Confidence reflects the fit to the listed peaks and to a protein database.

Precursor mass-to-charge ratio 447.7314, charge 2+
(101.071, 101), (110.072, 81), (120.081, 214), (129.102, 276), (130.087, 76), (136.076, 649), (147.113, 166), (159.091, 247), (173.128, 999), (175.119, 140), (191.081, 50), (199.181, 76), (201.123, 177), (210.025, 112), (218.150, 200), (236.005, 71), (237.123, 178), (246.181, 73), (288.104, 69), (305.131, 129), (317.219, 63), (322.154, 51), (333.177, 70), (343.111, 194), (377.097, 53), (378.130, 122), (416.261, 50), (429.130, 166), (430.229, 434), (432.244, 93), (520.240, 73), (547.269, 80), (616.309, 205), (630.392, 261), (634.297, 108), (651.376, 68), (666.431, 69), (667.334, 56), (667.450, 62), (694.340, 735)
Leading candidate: TVFDDAVK (prob. 0.99)
Mods: none; Elemental formula: C40H63N9O14; Calculated mass: 893.4494 Da; Precursor mass error: -1.3 ppm; Cleavages seen: 6 of 7; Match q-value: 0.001; Protein: Rho family, small GTP binding protein Rac3, putative (ACA1_034510, L8HE18); Residues: 169-176; Measured neutral mass: 893.448 Da
Peak identities:
y1	147.113
y2	246.181
y3	317.219
y4	432.244
y5	547.269
y6	694.340
b2	201.123
y1-H2O	129.102
y1-NH3	130.087
a2	173.128
int(FDD)	378.130
F immonium	120.081

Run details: Taxonomy: Acanthamoeba castellanii str. Neff. Proteomic identification of cyst wall proteins of Acanthamoeba castellanii from purified mature cyst walls. Biological replicates were digested in solution or in gel with trypsin or chymotrypsin and analysed by LC-MS/MS to identify lectin families. Enzyme used for proteolysis: trypsin.